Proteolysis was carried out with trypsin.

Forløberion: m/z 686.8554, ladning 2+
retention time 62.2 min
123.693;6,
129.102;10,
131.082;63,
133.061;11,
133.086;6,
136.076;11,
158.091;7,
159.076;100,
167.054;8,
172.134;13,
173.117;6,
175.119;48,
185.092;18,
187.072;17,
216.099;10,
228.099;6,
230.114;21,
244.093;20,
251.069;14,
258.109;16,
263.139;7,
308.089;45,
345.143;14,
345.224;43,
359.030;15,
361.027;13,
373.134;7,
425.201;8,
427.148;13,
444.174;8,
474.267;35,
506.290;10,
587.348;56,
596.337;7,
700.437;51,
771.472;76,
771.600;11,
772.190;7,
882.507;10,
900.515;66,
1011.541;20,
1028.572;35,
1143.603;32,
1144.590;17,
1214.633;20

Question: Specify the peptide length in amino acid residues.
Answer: Its length is 13 residues.

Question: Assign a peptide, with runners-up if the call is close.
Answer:
1. SAADQEALLEGLR, 0.99

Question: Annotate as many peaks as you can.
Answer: 175.119 [y(1) +R]; 345.224 [y(3) +GL]; 474.267 [y(4) +E]; 587.348 [y(5) +L]; 700.437 [y(6) +L]; 771.472 [y(7) +A]; 900.515 [y(8) +E]; 1028.572 [y(9) +Q]; 1143.603 [y(10) +D]; 1214.633 [y(11) +A]; 159.076 [b(2) +SA]; 230.114 [b(3) +A]; 345.143 [b(4) +D]; 158.091 [y(1)-NH3]; 882.507 [y(8)-H2O]; 1011.541 [y(9)-NH3]; 131.082 [a(2)]; 187.072 [internal AD]; 216.099 [internal DQ-CO]; 244.093 [internal DQ]; 258.109 [internal QE]; 373.134 [internal DQE]; 444.174 [internal ADQE]

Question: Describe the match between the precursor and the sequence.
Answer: The error is -2.3 ppm relative to the theoretical m/z of 686.8570.